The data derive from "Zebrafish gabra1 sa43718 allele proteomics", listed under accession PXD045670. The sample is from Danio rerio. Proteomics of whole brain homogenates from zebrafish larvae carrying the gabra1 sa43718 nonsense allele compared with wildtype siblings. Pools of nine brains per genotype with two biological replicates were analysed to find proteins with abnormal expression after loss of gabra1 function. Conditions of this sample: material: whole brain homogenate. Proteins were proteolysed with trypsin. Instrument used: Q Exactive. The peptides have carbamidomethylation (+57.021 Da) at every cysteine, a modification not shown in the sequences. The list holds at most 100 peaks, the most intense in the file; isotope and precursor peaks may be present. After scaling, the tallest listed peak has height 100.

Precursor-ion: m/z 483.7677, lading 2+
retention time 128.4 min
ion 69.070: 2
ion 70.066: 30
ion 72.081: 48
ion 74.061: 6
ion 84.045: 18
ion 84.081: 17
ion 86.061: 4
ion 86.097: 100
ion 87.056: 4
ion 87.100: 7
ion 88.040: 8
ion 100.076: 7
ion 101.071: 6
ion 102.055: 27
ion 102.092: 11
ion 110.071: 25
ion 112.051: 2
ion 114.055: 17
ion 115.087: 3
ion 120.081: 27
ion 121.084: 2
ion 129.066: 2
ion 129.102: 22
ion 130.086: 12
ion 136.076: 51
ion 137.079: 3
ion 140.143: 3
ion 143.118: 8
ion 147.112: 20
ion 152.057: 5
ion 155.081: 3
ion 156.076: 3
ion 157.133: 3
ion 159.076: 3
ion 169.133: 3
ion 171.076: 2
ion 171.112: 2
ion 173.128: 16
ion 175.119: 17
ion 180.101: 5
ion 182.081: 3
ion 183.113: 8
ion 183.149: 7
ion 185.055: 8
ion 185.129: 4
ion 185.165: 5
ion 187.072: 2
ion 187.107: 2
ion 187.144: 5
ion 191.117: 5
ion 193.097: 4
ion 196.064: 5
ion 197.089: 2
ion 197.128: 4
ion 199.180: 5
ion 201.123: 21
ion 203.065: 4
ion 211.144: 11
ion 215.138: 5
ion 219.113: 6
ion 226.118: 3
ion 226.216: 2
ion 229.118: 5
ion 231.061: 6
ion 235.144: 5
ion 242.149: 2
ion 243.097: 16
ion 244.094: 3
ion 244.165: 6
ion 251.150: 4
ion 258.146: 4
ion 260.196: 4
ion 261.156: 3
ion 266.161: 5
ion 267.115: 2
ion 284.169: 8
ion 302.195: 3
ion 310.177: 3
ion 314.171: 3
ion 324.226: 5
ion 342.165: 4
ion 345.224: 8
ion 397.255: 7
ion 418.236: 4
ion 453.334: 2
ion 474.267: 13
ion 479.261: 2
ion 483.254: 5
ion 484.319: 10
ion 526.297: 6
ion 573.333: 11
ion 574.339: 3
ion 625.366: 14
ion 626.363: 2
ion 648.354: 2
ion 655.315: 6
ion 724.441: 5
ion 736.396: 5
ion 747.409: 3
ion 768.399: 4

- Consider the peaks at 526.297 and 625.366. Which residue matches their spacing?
  A difference of 99.069 is observed; it matches valine (V), residue mass 99.068.

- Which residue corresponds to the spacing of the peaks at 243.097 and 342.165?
  Difference 99.068, in line with valine (V) (residue mass 99.068).

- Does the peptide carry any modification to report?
  Yes; acetylation on the N-terminus.

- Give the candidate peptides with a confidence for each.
  [+42.0106]-AEVVELHK [99%]

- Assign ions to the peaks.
  86.097: imm L/I; 72.081: imm V; 102.055: imm E; 110.071: imm H; 129.102: y1-18; 147.112: y1; 84.045: imm E-18; 84.081: imm K-17; 114.055: b1; 243.097: b2; 625.366: y5; 130.086: y1-17; 284.169: y2; 87.100: imm L/I M+1; 397.255: y3; 526.297: y4; 724.441: y6; 266.161: y2-18; 86.061: a1; 342.165: b3; 418.236: y7-18^2; 314.171: a3; 479.261: int VELH; 626.363: y5 M+1

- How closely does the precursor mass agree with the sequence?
  The m/z calculates to 483.7664, so the error is +2.7 ppm.

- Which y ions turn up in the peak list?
  y1, y2, y3, y4, y5 and y6.

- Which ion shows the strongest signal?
  m/z 86.097 corresponds to imm L/I, i.e. the immonium ion of leucine or isoleucine.